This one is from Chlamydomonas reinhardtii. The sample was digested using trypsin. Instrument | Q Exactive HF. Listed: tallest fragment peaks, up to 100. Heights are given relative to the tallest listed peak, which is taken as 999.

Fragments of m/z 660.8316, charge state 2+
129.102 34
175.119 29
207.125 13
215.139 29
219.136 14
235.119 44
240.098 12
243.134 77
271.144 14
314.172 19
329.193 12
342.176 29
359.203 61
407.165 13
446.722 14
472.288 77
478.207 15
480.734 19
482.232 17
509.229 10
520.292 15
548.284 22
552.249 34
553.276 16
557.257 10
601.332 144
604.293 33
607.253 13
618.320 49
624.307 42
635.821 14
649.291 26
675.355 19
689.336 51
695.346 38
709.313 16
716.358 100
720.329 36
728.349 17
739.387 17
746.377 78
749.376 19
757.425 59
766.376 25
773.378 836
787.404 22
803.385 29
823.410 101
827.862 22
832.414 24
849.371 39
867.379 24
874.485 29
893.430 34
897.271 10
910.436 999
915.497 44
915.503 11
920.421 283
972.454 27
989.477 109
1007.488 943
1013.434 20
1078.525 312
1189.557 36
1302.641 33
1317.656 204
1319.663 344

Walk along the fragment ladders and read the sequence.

The neutral mass is 1319.649 Da for the 2+ precursor at m/z 660.8316.

Stepping through the y ions from the C-terminus, beginning from water plus a proton (19.018):
y1 175.119: +156.101 = R
y3 359.203: +184.084 = tentatively P + S, order unknown
y4 472.288: +113.085 = L/I
y5 601.332: +129.044 = E
y6 716.358: +115.026 = D
y7 773.378: +57.020 = G
y8 910.436: +137.058 = H
y9 1007.488: +97.052 = P
y10 1078.525: +71.037 = A
The gap from the last y ion to the whole peptide (MH+) is 242.13, which corresponds to tentatively E + L/I, or K + N, order unknown

b ions in order from the N-terminus, measured from a proton (1.007):
b2 243.134: +242.127 = tentatively E + L/I, or K + N, order unknown
b3 314.172: +71.038 = A
b5 548.284: +234.112 = tentatively A + Y, or F + S, or H + P, order unknown
b7 720.329: +172.045 = tentatively D + G, order unknown
b8 849.371: +129.042 = E

So far the sequence reads (242.127 Da)APHGDEL(184.084 Da)R, with masses in place of the unread parts. Leu and Ile weigh the same, so both are written L.

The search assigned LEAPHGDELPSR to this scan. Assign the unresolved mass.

LE accounts for the 242.127 gap (calc. 242.127).
PS accounts for the 184.084 gap (calc. 184.085).
Whole peptide: calculated 1319.647 Da, measured 1319.649.

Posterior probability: 0.99
Assigned peaks: [(910.436, "y8"), (1007.488, "y9"), (773.378, "y7"), (1078.525, "y10"), (601.332, "y5"), (989.477, "y9-H2O"), (716.358, "y6"), (472.288, "y4"), (243.134, "b2"), (359.203, "y3"), (235.119, "int. PH"), (849.371, "b8"), (1189.557, "y11-H2O"), (720.329, "b7"), (604.293, "y11(2+)"), (342.176, "y3-NH3"), (175.119, "y1"), (215.139, "a2"), (649.291, "int. PHGDEL"), (548.284, "b5"), (314.172, "b3"), (446.722, "y8-H2O(2+)"), (407.165, "int. PHGD"), (207.125, "int. PH-CO")]